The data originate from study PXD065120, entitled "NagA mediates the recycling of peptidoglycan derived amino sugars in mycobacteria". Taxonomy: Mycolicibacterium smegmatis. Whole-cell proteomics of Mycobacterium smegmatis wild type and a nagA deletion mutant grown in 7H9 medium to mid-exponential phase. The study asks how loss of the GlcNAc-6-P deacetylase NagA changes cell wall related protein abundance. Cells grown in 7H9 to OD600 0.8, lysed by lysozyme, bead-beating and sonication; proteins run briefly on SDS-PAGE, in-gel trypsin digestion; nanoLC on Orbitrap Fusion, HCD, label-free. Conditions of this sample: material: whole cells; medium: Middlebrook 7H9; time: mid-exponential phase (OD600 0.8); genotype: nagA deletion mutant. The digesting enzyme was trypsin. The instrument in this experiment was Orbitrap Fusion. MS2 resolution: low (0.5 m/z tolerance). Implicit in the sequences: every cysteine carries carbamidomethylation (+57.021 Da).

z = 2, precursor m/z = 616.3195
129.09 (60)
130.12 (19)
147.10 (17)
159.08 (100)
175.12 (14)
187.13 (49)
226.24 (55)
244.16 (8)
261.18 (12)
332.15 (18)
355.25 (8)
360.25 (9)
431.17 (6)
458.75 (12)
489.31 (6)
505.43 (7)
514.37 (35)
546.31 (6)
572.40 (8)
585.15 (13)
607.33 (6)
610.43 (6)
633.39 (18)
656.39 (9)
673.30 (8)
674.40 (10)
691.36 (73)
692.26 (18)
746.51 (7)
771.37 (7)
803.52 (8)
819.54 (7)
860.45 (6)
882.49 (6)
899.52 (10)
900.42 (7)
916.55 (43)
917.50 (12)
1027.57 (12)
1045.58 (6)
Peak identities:
159.08	a2
691.36	y6
129.09	y1-18
187.13	b2
916.55	y8
514.37	y9-18^2
332.15	y3
692.26	y6+i
147.10	y1
917.50	y8+i
261.18	y2
1027.57	y9-18
458.75	y8^2
899.52	y8-17
674.40	y6-17
673.30	y6-18
244.16	y2-17
819.54	y7
900.42	b8
607.33	precursor-18^2
1045.58	y9
610.43	a6
882.49	b8-18
Peptide: SVEPKPFDANK
Certainty: 99%
Not ruled out: none close
Mass error: -0.0 ppm
Intensity explained: 72%
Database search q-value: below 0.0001
Protein's organism: Mycolicibacterium smegmatis
Residues the ladder does not order: S1-V2, P6-D8